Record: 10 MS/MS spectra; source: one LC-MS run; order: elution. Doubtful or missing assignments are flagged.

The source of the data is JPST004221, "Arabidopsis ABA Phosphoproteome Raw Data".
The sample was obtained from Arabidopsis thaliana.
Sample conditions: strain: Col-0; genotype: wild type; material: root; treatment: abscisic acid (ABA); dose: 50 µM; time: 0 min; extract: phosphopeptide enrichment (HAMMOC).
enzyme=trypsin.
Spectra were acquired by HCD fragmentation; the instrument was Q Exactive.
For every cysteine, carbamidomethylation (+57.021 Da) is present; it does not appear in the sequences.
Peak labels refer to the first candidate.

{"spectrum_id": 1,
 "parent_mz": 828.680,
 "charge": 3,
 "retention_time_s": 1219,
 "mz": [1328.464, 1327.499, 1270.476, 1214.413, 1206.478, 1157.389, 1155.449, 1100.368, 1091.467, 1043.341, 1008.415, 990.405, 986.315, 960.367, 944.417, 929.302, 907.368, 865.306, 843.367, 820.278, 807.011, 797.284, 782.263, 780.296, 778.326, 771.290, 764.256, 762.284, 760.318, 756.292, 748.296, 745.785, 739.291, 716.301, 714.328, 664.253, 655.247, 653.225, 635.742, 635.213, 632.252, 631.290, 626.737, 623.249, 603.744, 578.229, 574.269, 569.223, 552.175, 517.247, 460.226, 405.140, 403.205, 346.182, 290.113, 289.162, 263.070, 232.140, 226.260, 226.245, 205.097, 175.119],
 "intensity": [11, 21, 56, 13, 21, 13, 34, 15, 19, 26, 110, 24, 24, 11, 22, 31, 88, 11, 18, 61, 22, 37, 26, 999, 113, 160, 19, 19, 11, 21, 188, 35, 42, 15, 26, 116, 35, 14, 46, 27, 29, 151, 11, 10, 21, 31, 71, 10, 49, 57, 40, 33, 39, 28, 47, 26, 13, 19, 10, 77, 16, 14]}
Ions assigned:
  960.367 b9
  745.785 b14-NH3++
  807.011 prec-CH4SO+++
Peptide: DRSEDAGNDAM[Oxidation]DVDDEQQSNKK as its M+1 isotope
Estimated confidence: 50%

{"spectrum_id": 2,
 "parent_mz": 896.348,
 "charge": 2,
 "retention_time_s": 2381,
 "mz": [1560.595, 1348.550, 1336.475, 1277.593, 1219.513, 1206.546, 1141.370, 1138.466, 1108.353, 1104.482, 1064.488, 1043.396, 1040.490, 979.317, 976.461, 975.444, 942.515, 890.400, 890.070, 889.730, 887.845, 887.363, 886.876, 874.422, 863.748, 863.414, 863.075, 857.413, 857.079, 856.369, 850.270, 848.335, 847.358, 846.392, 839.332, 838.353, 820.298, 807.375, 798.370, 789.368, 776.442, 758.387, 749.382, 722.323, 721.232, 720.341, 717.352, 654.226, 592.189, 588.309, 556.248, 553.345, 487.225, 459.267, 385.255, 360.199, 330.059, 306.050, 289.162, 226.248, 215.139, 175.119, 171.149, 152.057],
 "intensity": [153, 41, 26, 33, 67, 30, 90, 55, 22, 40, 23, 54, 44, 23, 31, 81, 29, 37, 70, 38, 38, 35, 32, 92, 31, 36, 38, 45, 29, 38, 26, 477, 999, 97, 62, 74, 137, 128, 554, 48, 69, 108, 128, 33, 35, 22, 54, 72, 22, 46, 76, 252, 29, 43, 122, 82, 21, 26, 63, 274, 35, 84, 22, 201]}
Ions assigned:
  175.119 y1
  385.255 y3
  553.345 y5
  720.341 y6
  874.422 y8
  1138.466 y10
  487.225 b4
  654.226 b5
  776.442 y8-H3PO4
  1040.490 y10-H3PO4
  556.248 b5-H3PO4
  820.298 b7-H3PO4
  1141.370 b10-H3PO4
  847.358 prec-H3PO4++
Peptide: SNERS[Phospho]PS[Phospho]PGS[Phospho]PAPLR
Estimated confidence: 98%
Modifications: phosphorylation on S5, phosphorylation on S7 and phosphorylation on S10; Chemical formula: C64H109N22O32P3

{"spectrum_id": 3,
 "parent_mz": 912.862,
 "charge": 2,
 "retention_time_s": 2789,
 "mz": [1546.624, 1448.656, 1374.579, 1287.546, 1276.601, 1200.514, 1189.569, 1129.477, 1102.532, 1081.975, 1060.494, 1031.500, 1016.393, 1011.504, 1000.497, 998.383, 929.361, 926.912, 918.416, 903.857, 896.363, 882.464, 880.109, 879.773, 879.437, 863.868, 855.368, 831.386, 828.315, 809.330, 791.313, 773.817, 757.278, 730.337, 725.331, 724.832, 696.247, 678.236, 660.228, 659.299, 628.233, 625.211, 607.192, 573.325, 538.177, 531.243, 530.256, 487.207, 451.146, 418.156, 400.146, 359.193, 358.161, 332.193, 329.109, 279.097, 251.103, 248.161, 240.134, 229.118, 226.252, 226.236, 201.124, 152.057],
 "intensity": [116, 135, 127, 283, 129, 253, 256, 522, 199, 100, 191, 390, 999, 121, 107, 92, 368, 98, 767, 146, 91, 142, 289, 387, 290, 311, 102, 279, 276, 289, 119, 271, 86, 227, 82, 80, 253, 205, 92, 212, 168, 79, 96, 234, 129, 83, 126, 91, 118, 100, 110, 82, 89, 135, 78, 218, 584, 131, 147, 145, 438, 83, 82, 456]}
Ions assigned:
  332.193 y3
  628.233 y5
  757.278 y6
  828.315 y7
  929.361 y8
  1016.393 y9
  1129.477 y10
  1200.514 y11
  1287.546 y12
  1374.579 y13
  1546.624 y15
  773.817 y15++
  279.097 b2
  451.146 b4
  538.177 b5
  625.211 b6
  696.247 b7
  809.330 b8
  896.363 b9
  201.124 y2-NH3
  530.256 y5-H3PO4
  659.299 y6-H3PO4
  730.337 y7-H3PO4
  831.386 y8-H3PO4
  918.416 y9-H3PO4
  998.383 y9-H2O
  1031.500 y10-H3PO4
  1102.532 y11-H3PO4
  1189.569 y12-H3PO4
  1276.601 y13-H3PO4
  1448.656 y15-H3PO4
  724.832 y15-H3PO4++
  678.236 b7-H2O
  791.313 b8-H2O
  251.103 a2
  863.868 prec-H3PO4++
  903.857 prec-H2O++
  359.193 SSAL internal
  725.331 y15-H3PO4++ M+1
Peptide: DYN[Deamidated]GSSALSTAES[Phospho]ENAK
Estimated confidence: 90%
Modifications: deamidation on N3 and phosphorylation on S13; Chemical formula: C70H110N19O36P

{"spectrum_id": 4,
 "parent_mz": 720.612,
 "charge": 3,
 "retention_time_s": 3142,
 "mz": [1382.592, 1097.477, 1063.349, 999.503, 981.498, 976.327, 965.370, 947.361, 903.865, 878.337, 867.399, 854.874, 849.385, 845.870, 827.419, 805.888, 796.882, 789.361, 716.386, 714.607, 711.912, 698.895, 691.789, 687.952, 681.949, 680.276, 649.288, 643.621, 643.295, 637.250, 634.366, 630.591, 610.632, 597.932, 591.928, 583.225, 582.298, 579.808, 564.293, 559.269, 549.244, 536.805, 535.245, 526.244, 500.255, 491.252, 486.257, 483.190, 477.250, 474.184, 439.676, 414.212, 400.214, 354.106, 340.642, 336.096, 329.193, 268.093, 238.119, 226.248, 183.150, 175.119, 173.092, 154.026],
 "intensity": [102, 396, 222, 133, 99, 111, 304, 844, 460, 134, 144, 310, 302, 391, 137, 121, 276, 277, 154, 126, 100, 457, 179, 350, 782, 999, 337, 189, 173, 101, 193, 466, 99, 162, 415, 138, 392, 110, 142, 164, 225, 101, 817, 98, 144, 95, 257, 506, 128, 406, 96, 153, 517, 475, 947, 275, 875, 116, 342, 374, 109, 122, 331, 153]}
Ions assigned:
  175.119 y1
  329.193 y3
  583.225 y5
  680.276 y6
  340.642 y6++
  1063.349 y9
  637.250 y11++
  903.865 y15++
  173.092 b2
  354.106 b3
  1097.477 b9
  549.244 b9++
  582.298 y6-H3PO4
  878.337 y8-H3PO4
  439.676 y8-H3PO4++
  965.370 y9-H3PO4
  483.190 y9-H3PO4++
  854.874 y15-H3PO4++
  336.096 b3-H2O
  789.361 b7-H3PO4
  999.503 b9-H3PO4
  500.255 b9-H3PO4++
  691.789 b12-H3PO4++
  687.952 prec-H3PO4+++
  714.607 prec-H2O+++
Peptide: ATT[Phospho]PIRS[Phospho]PISS[Phospho]EPSS[Phospho]PGR
Estimated confidence: 85%
Other contenders: ATT[Phospho]PIRS[Phospho]PISS[Phospho]EPS[Phospho]SPGR 10%
The fragments leave the site open.
Modifications: phosphorylation on T3, phosphorylation on S7, phosphorylation on S11 and phosphorylation on S15; Chemical formula: C77H134N24O40P4

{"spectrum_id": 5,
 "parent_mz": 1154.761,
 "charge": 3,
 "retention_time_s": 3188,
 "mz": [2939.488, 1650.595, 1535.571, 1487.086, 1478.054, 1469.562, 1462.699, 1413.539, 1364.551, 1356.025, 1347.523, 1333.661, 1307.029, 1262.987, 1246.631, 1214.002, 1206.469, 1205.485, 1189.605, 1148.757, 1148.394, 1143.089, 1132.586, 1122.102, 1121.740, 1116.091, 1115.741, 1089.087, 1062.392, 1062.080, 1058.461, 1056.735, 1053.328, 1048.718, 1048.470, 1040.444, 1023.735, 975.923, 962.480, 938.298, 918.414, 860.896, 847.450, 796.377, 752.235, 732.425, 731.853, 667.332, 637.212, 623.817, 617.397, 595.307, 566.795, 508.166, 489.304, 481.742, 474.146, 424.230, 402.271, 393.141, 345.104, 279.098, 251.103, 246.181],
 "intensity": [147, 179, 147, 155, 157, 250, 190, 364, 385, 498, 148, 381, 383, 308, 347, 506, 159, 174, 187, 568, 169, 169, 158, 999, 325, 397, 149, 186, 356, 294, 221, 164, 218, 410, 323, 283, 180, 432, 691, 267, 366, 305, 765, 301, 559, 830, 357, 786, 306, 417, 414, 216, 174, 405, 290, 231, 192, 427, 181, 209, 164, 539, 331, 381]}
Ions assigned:
  246.181 y2
  402.271 y4
  489.304 y5
  617.397 y6
  732.425 y7
  847.450 y8
  424.230 y8++
  962.480 y9
  481.742 y9++
  1132.586 y11
  566.795 y11++
  1189.605 y12
  595.307 y12++
  1246.631 y13
  623.817 y13++
  1333.661 y14
  667.332 y14++
  1462.699 y15
  731.853 y15++
  796.377 y16++
  860.896 y17++
  918.414 y18++
  975.923 y19++
  1040.444 y20++
  1205.485 y22++
  1262.987 y23++
  1356.025 y25++
  1413.539 y26++
  1478.054 y27++
  1535.571 y28++
  279.098 b2
  393.141 b3
  508.166 b4
  637.212 b5
  752.235 b6
  938.298 b8
  1053.328 b9
  1214.002 y23-H3PO4++
  1307.029 y25-H3PO4++
  1364.551 y26-H3PO4++
  251.103 a2
  1122.102 prec-H3PO4+++
  1148.757 prec-H2O+++
  345.104 DND internal
  474.146 DNDE internal
Peptide: YDNDEDGEDS[Phospho]YEDDEEESGGGIDN[Deamidated]DKSGVVK
Estimated confidence: 90%
Modifications: phosphorylation on S10 and deamidation on N24; Chemical formula: C135H197N34O71P

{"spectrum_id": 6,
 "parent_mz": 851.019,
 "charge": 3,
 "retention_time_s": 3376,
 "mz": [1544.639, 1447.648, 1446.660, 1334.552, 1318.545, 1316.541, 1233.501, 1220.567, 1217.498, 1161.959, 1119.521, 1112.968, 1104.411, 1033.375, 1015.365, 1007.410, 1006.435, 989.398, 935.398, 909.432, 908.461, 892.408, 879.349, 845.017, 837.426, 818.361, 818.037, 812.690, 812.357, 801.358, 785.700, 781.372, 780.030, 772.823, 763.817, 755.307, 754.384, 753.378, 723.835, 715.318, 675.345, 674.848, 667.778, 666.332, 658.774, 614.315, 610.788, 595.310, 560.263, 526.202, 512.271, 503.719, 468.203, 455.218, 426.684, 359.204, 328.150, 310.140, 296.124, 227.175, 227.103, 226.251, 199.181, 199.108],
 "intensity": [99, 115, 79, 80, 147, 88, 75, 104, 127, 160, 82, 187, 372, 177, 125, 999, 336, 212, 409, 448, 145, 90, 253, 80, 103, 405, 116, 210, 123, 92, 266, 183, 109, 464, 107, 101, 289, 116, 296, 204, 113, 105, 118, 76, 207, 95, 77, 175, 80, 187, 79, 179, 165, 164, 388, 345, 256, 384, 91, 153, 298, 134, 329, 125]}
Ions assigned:
  359.204 y3
  526.202 y4
  755.307 y6
  426.684 y7++
  1033.375 y8
  1104.411 y9
  1217.498 y10
  1318.545 y11
  1544.639 y13
  772.823 y13++
  879.349 b7
  1007.410 b8
  1233.501 b10
  1334.552 b11
  667.778 b11++
  1447.648 b12
  754.384 y7-H3PO4
  935.398 y8-H3PO4
  1015.365 y8-H2O
  468.203 y8-H3PO4++
  1006.435 y9-H3PO4
  503.719 y9-H3PO4++
  1119.521 y10-H3PO4
  560.263 y10-H3PO4++
  1220.567 y11-H3PO4
  610.788 y11-H3PO4++
  1446.660 y13-H3PO4
  723.835 y13-H3PO4++
  763.817 y13-H2O++
  296.124 b3-H3PO4
  781.372 b7-H3PO4
  909.432 b8-H3PO4
  989.398 b8-H2O
  455.218 b8-H3PO4++
  1316.541 b11-H2O
  658.774 b11-H2O++
  715.318 b12-H2O++
  801.358 b14-H3PO4++
  818.361 prec-H3PO4+++
  845.017 prec-H2O+++
  199.108 PT internal
  227.103 PE internal
  310.140 PET-H2O internal
  328.150 PET internal
  512.271 PETLA internal
Peptide: S[Phospho]PEKEEVQPETLAT[Phospho]PTQS[Phospho]PSR
Estimated confidence: 95%
Modifications: phosphorylation on S1, phosphorylation on T14 and phosphorylation on S18; Chemical formula: C97H162N27O47P3

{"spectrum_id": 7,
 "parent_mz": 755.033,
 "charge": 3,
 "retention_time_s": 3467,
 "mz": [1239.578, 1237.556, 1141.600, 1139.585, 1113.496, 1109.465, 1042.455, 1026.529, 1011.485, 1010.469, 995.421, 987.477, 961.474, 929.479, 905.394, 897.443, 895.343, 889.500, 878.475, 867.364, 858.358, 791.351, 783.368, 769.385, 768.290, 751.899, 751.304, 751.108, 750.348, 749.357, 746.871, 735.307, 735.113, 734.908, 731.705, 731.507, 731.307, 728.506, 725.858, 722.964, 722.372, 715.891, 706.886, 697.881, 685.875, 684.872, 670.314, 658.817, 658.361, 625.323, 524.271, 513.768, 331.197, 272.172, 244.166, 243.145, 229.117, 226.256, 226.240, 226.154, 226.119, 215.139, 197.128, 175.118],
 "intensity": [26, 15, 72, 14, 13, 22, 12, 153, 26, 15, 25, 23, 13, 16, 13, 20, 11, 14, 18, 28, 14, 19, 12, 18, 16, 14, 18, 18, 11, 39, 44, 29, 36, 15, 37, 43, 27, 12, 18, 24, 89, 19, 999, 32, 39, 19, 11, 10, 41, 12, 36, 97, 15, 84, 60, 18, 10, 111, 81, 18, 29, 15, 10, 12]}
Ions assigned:
  244.166 y2
  929.479 y8
  1026.529 y9
  513.768 y9++
  768.290 b6
  867.364 b7
  995.421 b8
  1109.465 b9
  1237.556 b10
  1010.469 b17++
  226.154 y2-H2O
  670.314 b6-H3PO4
  769.385 b7-H3PO4
  897.443 b8-H3PO4
  1011.485 b9-H3PO4
  1139.585 b10-H3PO4
  961.474 b17-H3PO4++
  722.372 prec-H3PO4+++
  749.357 prec-NH3+++
Peptide: S[Phospho]RLSDEVQNKPPEQVTMPK
Estimated confidence: 80%
Other contenders: SRLS[Phospho]DEVQNKPPEQVTMPK 10%
The fragments leave the site open.

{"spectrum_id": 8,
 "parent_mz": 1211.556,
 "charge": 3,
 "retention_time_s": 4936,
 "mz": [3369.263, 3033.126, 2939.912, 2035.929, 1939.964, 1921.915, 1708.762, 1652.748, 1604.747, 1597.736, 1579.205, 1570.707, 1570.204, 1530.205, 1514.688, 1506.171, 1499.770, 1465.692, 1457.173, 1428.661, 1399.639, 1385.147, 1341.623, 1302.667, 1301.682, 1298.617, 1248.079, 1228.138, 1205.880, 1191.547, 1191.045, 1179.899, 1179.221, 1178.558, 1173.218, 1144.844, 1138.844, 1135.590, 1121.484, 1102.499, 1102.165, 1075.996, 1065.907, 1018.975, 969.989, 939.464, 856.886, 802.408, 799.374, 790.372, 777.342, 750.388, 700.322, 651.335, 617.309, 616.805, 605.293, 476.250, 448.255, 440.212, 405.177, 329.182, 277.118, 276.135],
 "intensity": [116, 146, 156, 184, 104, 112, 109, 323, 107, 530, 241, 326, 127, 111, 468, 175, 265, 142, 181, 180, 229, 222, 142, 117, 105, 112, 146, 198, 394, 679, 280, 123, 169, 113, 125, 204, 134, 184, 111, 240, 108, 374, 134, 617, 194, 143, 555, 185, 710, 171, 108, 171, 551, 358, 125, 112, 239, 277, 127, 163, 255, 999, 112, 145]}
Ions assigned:
  802.408 y7
  939.464 y8
  1135.590 y10
  1399.639 y12
  700.322 y12++
  1597.736 y14
  799.374 y14++
  856.886 y15++
  1018.975 y18++
  1075.996 y19++
  1191.045 y21++
  1341.623 y24++
  1385.147 y25++
  1428.661 y26++
  1457.173 y27++
  1514.688 y28++
  1579.205 y29++
  1652.748 y30++
  1102.165 y30+++
  1144.844 y31+++
  329.182 b3
  476.250 b4
  605.293 b5
  777.342 b7
  2035.929 b19
  651.335 y12-H3PO4++
  1499.770 y14-H3PO4
  750.388 y14-H3PO4++
  790.372 y14-H2O++
  969.989 y18-H3PO4++
  1465.692 y28-H3PO4++
  1506.171 y28-NH3++
  1530.205 y29-H3PO4++
  1570.204 y29-H2O++
  1570.707 y29-NH3++
  1121.484 b11-H2O
  448.255 a4
  1205.880 prec-NH3+++
  276.135 QF internal
  277.118 FE internal
  405.177 QFE internal
  440.212 PNLD internal
  1102.499 y30+++ M+1
  1191.547 y21++ M+1
Peptide: SIQFEN[Deamidated]GSSSTITENPNLDPTPS[Phospho]PVHSQTQNPK
Estimated confidence: 90%
Modifications: deamidation on N6 and phosphorylation on S23; Chemical formula: C150H235N42O61P

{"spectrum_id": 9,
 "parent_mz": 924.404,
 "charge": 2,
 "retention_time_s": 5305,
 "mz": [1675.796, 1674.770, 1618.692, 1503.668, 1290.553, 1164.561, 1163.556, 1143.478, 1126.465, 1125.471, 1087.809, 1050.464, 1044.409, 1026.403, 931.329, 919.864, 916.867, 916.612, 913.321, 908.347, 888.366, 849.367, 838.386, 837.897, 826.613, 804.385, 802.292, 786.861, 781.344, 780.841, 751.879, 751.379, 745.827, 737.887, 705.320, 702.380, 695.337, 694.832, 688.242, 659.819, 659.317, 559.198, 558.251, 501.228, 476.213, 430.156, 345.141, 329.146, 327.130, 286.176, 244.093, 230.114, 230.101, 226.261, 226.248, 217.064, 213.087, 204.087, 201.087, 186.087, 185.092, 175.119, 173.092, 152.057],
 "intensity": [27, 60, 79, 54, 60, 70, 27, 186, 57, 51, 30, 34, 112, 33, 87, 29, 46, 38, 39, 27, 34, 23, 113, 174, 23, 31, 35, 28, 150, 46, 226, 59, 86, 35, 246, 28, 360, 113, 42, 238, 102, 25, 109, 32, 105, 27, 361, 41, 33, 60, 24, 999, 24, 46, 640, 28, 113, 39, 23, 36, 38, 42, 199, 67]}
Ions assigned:
  230.114 y2
  345.141 y3
  501.228 y5
  558.251 y6
  705.320 y7
  804.385 y8
  186.087 b2
  430.156 b4
  559.198 b5
  688.242 b6
  802.292 b8
  931.329 b9
  1044.409 b10
  1143.478 b11
  1290.553 b12
  1503.668 b15
  1618.692 b16
  213.087 y2-NH3
  327.130 y3-H2O
  913.321 b9-H2O
  1026.403 b10-H2O
  1125.471 b11-H2O
  1126.465 b11-NH3
  244.093 EGG internal
  329.146 GGVD internal
Peptide: NADEEEGGELVFGGVDPN
Estimated confidence: 99%
Modifications: none; Chemical formula: C77H114N20O33

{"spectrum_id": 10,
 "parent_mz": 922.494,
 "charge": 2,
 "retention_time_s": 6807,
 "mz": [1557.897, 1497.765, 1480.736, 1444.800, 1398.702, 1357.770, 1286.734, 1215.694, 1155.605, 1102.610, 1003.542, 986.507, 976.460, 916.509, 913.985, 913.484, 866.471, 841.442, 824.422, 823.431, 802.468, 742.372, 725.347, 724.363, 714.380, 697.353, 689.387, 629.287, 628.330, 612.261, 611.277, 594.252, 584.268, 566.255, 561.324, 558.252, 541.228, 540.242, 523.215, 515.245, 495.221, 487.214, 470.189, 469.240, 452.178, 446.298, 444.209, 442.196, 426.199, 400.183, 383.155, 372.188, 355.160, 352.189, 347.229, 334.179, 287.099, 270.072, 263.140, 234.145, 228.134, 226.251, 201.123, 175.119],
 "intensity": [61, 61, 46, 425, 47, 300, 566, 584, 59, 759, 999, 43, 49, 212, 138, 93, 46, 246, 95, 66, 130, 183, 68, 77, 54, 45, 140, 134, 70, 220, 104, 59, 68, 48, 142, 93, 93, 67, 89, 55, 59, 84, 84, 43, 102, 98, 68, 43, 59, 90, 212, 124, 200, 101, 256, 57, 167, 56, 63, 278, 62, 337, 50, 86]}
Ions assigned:
  234.145 y2
  347.229 y3
  446.298 y4
  561.324 y5
  689.387 y6
  802.468 y7
  916.509 y8
  1003.542 y9
  1102.610 y10
  1215.694 y11
  1286.734 y12
  1357.770 y13
  1444.800 y14
  1557.897 y15
  287.099 b3
  400.183 b4
  487.214 b5
  558.252 b6
  629.287 b7
  742.372 b8
  841.442 b9
  1155.605 b12
  1497.765 b15
  986.507 y9-NH3
  270.072 b3-NH3
  383.155 b4-NH3
  470.189 b5-NH3
  540.242 b6-H2O
  541.228 b6-NH3
  611.277 b7-H2O
  612.261 b7-NH3
  724.363 b8-H2O
  725.347 b8-NH3
  823.431 b9-H2O
  824.422 b9-NH3
  1480.736 b15-NH3
  372.188 a4
  714.380 a8
  913.484 prec-H2O++
  913.985 prec-NH3++
  201.123 LS internal
  228.134 NL internal
Peptide: NN[Deamidated]GLSAALVSNLQDVLSK
Estimated confidence: 99%
Modifications: deamidation on N2; Chemical formula: C78H134N22O29